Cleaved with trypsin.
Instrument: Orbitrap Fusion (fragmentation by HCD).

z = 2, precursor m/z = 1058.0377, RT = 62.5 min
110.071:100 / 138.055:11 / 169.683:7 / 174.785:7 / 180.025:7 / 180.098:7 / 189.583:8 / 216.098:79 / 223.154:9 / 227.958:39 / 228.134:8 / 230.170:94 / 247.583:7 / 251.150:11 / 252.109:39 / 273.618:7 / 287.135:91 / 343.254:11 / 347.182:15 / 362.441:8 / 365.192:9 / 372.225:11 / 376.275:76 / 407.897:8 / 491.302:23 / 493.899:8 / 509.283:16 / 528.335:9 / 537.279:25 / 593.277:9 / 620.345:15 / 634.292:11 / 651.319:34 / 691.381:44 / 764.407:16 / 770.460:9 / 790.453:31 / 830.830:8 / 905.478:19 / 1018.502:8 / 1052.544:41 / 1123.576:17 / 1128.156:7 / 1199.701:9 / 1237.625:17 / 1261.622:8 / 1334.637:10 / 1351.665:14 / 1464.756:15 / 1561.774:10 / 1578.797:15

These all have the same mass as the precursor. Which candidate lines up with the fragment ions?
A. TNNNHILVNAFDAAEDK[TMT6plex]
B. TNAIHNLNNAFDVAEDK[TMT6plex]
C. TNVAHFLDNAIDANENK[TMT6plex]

Which one? B, TNAIHNLNNAFDVAEDK[TMT6plex]. Tally of matched b and y ions: 5 for A, 17 for B and 2 for C.

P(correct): 0.99
Peak annotations:
immonium H 110.071
cleaved tag 230.170
b3 287.135
b2 216.098
y1 376.275
y4 691.381
y7 1052.544
int. HN 252.109
b6 651.319
y5 790.453
b5 537.279
y2 491.302
y6 905.478
y8 1123.576
y9 1237.625
b7 764.407
a5 509.283
y11 1464.756
y12 1578.797
y3 620.345
y10 1351.665
int. IH 251.150
b6-17 634.292
y10-17 1334.637
y12-17 1561.774
int. IH-28 223.154
int. IHN 365.192
int. NL 228.134